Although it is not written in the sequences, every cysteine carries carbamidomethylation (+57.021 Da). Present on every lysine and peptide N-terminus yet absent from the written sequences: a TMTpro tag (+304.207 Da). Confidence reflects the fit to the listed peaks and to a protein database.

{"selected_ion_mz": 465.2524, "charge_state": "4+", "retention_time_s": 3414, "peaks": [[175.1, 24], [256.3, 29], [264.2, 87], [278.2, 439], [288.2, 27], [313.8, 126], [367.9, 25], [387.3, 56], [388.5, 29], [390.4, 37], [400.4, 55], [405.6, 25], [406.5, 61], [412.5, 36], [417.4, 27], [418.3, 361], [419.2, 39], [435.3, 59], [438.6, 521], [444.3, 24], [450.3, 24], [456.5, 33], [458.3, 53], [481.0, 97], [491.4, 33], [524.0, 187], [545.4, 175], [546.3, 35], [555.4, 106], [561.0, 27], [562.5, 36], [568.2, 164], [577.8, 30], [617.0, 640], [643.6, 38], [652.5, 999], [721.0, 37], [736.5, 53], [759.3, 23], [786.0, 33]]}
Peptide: LHAWDRDDSAVLR, near certain
Modified residues: only the fixed ones
Calculated mass: 1856.9818 Da
Matched intensity: 82%
Bonds covered: 9 of 12
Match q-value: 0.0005
Protein match: Uncharacterized protein (DEJ46_30590, A0A5P2AXJ4)
Position in protein: 121-133
Taxon: Streptomyces venezuelae
Peaks accounted for: 175.1 is y1; 278.2 is b2^2; 288.2 is y2; 313.8 is b3^2; 387.3 is y3; 390.4 is a1; 418.3 is b1; 419.2 is b1 isotope; 438.6 is b8^3; 458.3 is y4; 481.0 is y12^3; 524.0 is y9^2; 545.4 is y5; 546.3 is y5 isotope; 555.4 is b2; 617.0 is y10^2; 652.5 is y11^2; 721.0 is y12^2; 736.5 is b10^2; 786.0 is b11^2

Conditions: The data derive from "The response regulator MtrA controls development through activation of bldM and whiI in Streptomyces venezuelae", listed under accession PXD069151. Origin (species): Streptomyces venezuelae. Sample conditions: strain: NRRL B-65442; material: mycelium from agar colonies; time: 5 days; mixed channels: wild type and mtrA deletion, each on MYM agar and R2YE agar; genome: NZ_CP018074.1. Enzyme: trypsin. Run on Orbitrap Eclipse, fragmented with CID. Fragment masses are of low resolution, good to about 0.5 m/z.